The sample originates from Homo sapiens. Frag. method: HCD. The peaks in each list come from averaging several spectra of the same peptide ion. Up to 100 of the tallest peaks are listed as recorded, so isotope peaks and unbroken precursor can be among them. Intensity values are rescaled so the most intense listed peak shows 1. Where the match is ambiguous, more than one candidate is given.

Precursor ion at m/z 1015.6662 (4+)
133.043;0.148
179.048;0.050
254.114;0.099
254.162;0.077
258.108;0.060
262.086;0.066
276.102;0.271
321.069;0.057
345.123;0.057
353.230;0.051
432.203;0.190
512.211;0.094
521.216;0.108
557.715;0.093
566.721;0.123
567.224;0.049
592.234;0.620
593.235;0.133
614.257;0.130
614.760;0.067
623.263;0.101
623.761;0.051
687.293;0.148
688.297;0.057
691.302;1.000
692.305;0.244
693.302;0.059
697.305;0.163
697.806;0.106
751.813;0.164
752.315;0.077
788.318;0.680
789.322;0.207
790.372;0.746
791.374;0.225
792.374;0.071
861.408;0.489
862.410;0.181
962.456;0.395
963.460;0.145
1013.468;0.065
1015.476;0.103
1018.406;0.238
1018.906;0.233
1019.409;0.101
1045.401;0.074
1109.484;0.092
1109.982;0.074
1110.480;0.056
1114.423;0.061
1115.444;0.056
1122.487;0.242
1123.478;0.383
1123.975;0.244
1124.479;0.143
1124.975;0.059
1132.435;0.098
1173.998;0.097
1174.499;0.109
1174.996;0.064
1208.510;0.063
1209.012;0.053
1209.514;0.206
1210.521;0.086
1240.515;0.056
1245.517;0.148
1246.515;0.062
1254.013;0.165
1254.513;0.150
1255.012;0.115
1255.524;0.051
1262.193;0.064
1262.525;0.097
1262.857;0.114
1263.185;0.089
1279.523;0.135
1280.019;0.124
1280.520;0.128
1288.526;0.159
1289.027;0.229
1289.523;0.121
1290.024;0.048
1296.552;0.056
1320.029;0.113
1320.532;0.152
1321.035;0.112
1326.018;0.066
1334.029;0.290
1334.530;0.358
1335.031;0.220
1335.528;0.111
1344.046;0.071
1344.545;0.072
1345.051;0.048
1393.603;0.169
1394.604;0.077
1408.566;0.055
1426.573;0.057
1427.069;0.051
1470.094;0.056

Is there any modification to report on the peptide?
Yes - carbamidomethylation on C4, carbamidomethylation on C5, carbamidomethylation on C8, carbamidomethylation on C14, carbamidomethylation on C15, carbamidomethylation on C20, carbamidomethylation on C21, carbamidomethylation on C25, carbamidomethylation on C30 and carbamidomethylation on C33.

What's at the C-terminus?
C, cysteine.

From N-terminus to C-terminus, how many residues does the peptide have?
33 residues long.

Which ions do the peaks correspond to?
179.048 y1 +C[+57.0215]
276.102 y2 +P
432.203 y3 +R
592.234 y4 +C[+57.0215]
691.302 y5 +V
790.372 y6 +V
861.408 y7 +A
962.456 y8 +T
1122.487 y9 +C[+57.0215]
1209.514 y10 +S
1296.552 y11 +S
1393.603 y12 +P
697.305 y12++
1279.523 y21++
1344.046 y22++ +E
254.162 b2 +RP
353.230 b3 +V
788.318 b6 +C[+57.0215]C[+57.0215]D
1045.401 b8 +PC[+57.0215]
1132.435 b9 +S
566.721 b9++
1245.517 b10 +L
623.263 b10++
687.293 b11++ +Q
751.813 b12++ +E
1018.406 b16++
1123.478 b18++ +PI
1173.998 b19++ +T
1254.013 b20++ +C[+57.0215]
1334.029 b21++ +C[+57.0215]
1262.193 b31+++
1114.423 b9-H2O
557.715 b9-H2O++
614.257 b10-H2O++
258.108 QE internal
262.086 TC[+57.0215] internal
321.069 C[+57.0215]C[+57.0215] internal
345.123 PC[+57.0215]S internal
133.043 immonium C(cam)
567.224 b9++ isotope
593.235 y4 isotope
614.760 b10-H2O++ isotope
623.761 b10++ isotope
692.305 y5 isotope
693.302 y5 2nd isotope
697.806 y12++ isotope
752.315 b12++ isotope
789.322 b6 isotope
791.374 y6 isotope
792.374 y6 2nd isotope
862.410 y7 isotope
963.460 y8 isotope
1018.906 b16++ isotope
1019.409 b16++ 2nd isotope
1115.444 b9-H2O isotope
1123.975 b18++ isotope
1124.479 b18++ 2nd isotope
1124.975 b18++ 3rd isotope
1174.499 b19++ isotope
1174.996 b19++ 2nd isotope
1210.521 y10 isotope
1246.515 b10 isotope
1254.513 b20++ isotope
1255.012 b20++ 2nd isotope
1255.524 b20++ 3rd isotope
1262.525 b31+++ isotope
1262.857 b31+++ 2nd isotope
1263.185 b31+++ 3rd isotope
1280.019 y21++ isotope
1280.520 y21++ 2nd isotope
1334.530 b21++ isotope
1335.031 b21++ 2nd isotope
1335.528 b21++ 3rd isotope
1344.545 y22++ isotope
1345.051 y22++ 2nd isotope
1394.604 y12 isotope

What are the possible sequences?
RPVC[+57.0215]C[+57.0215]DPC[+57.0215]SLQEGC[+57.0215]C[+57.0215]RPITC[+57.0215]C[+57.0215]PSSC[+57.0215]TAVVC[+57.0215]RPC[+57.0215]
Estimated confidence: almost certain

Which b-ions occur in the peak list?
b2, b3, b6, b8, b9, b10, b11, b12, b16, b18, b19, b20, b21 and b31.

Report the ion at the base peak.
The m/z 691.302 peak is y5, meaning the last 5 residues (VCRPC), charge 1+.

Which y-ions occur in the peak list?
y1, y2, y3, y4, y5, y6, y7, y8, y9, y10, y11, y12, y21 and y22.